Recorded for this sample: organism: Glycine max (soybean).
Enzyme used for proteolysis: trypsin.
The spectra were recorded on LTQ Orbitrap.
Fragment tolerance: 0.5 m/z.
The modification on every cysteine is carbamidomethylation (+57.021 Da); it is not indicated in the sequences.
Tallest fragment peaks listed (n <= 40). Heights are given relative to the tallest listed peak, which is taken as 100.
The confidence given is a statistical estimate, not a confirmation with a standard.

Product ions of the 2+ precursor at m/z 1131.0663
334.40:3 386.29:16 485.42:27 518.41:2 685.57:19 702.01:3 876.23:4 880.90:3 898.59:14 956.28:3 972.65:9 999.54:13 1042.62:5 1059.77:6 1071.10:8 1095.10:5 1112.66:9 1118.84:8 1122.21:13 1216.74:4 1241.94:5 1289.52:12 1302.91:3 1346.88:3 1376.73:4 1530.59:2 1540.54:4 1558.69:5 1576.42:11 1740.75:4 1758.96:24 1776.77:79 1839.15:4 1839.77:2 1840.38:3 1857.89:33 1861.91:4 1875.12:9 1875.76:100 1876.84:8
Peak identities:
386.29  y3 +PNR
485.42  y4 +V
685.57  y6 +SL
972.65  y9 +STV
1346.88  y13
876.23  y17(2+)
1289.52  b12
1376.73  b13 +S
1776.77  b17
1875.76  b18 +V
1558.69  b15-H2O
1758.96  b17-H2O
1857.89  b18-H2O
1122.21  precursor-H2O(2+)
1876.84  b18 13C
Peptide call: TFFDAGEFGFGLSTVSLVPNR [90%]
Bond coverage: 7 of 20 | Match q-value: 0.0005